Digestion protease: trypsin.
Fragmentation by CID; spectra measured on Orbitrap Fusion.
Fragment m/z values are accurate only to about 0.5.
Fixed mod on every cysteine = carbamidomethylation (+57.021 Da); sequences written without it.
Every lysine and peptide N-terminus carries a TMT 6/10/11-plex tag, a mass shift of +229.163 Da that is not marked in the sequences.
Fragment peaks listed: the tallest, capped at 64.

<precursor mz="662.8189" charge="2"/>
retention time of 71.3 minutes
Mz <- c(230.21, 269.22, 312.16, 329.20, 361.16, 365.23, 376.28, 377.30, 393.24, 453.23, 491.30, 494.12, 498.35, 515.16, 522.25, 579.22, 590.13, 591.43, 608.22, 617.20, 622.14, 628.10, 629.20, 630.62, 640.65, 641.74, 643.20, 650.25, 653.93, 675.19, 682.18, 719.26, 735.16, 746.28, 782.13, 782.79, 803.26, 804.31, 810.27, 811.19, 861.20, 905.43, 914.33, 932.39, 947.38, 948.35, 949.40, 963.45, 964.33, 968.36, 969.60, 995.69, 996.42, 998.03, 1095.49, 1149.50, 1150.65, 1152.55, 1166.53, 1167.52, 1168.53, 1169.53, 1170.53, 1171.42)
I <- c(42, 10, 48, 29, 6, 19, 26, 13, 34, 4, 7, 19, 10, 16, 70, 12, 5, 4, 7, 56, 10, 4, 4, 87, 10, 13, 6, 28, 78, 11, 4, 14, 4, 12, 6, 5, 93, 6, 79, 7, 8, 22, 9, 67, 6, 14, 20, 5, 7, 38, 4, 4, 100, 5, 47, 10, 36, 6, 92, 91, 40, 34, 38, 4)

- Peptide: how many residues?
  Its length is 9 residues.

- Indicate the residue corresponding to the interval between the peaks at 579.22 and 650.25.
  It works out to 71.03, which fits alanine (A) (residue mass 71.04).

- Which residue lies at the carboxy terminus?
  Arginine, symbol R.

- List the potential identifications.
  YEGACWPGR (firm, 99%)

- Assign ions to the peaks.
  312.16 (y3-NH3), 329.20 (y3), 365.23 (a1), 393.24 (b1), 494.12 (a2), 515.16 (y4), 522.25 (b2), 579.22 (b3), 650.25 (b4), 653.93 (precursor-H2O^2), 675.19 (y5), 746.28 (y6), 803.26 (y7), 804.31 (y7 13C), 810.27 (b5), 811.19 (b5 13C), 914.33 (y8-H2O), 932.39 (y8), 996.42 (b6)

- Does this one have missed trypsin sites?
  No missed sites.

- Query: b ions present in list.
  b1, b2, b3, b4, b5 and b6.

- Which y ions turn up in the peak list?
  y3, y4, y5, y6, y7 and y8.